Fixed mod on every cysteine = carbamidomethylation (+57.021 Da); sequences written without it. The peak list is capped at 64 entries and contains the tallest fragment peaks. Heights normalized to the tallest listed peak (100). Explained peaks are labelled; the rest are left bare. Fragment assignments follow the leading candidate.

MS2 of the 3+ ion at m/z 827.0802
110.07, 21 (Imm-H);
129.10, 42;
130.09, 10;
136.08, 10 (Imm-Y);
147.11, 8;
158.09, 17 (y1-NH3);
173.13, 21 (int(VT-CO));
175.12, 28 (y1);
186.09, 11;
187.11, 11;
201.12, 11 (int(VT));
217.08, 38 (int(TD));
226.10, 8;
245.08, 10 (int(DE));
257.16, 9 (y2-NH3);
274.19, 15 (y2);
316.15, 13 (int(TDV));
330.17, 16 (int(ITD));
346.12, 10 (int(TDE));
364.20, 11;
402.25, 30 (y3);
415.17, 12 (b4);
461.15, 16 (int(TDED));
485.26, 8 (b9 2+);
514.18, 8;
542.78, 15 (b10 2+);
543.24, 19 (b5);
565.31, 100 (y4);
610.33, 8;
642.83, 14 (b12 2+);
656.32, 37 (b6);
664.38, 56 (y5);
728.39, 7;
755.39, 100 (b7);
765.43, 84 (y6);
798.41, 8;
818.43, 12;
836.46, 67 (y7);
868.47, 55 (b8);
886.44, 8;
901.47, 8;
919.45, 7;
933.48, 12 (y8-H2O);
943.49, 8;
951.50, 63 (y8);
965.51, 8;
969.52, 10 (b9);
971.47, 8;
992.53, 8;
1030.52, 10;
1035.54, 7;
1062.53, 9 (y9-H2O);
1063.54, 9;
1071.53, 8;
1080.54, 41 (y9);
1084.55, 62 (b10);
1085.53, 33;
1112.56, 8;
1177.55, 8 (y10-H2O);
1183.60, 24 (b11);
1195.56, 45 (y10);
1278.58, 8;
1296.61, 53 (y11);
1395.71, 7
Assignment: GGYHQLVITDVTDEDATVYQVR [very high, 99%]
PTMs: none
Formula: C108H167N29O38
Theoretical neutral mass: 2478.2027 Da
Explained intensity: 80%
Bond coverage: 18 of 21
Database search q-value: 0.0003
Protein: Titin (TTN, A0ABM5EUM0)
Residues: 33057-33078
Taxon: Pogona vitticeps
Precursor neutral mass: 2478.219 Da
Residues whose order the peaks leave open: G1-H4

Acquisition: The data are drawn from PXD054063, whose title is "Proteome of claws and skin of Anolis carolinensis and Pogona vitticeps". Organisms in this study: Anolis carolinensis and Pogona vitticeps. The sample: material: back skin. Protease: trypsin. The peptide ions were fragmented by HCD; the mass spectrometer was Orbitrap Exploris 480.